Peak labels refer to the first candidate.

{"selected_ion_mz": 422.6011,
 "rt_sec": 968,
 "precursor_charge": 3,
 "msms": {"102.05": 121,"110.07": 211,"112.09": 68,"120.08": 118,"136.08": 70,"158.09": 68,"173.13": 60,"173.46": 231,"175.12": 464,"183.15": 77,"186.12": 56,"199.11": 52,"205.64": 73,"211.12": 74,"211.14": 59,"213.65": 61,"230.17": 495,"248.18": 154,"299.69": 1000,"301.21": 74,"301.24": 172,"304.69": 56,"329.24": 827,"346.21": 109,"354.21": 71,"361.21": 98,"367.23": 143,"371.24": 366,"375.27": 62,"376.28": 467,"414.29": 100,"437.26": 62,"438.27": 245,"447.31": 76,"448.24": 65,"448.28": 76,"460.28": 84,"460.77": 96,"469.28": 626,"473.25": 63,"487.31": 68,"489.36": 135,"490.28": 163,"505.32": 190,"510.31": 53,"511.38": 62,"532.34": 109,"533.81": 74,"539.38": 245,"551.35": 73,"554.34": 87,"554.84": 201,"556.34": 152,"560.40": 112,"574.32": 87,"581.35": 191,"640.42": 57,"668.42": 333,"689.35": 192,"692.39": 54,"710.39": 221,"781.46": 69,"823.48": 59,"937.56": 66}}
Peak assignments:
* 175.12 = y1
* 371.24 = y3
* 186.12 = y3++
* 299.69 = y5++
* 937.56 = y8
* 469.28 = y8++
* 329.24 = b1
* 539.38 = b3
* 668.42 = b4
* 448.28 = b6++
* 158.09 = y1-NH3
* 354.21 = y3-NH3
* 510.31 = y4-NH3
* 581.35 = y5-NH3
* 710.39 = y6-NH3
* 823.48 = y7-NH3
* 460.28 = y8-H2O++
* 460.77 = y8-NH3++
* 301.24 = a1
* 511.38 = a3
* 640.42 = a4
* 183.15 = internal-PL-CO
* 211.14 = internal-PL
* 102.05 = Imm-E
* 112.09 = Imm-R-NH3
* 230.17 = whole tag
Interpretation: (+229.16)-VPLEARPVR, 99%
Chemical formula: C54[13C]4H101N16[15N]O14
Mass error: -0.3 ppm
Cleavages seen: 5 of 8
Protein match: Phosphopantothenate--cysteine ligase (PPCS, Q9HAB8)
Position in protein: 47-55
Protein's organism: Homo sapiens
Neutral mass: 1264.781 Da
Residues the ladder does not order: P2-L3, A5-R6, P7-V8

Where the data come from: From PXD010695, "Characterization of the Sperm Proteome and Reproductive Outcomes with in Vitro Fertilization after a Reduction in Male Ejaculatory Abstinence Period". In terms of species, the sample is from Homo sapiens. Experimental condition: material: sperm from semen; clinical group: normal. Protease: trypsin. Mass spectrometer: Orbitrap Fusion. Fragmentation method: HCD.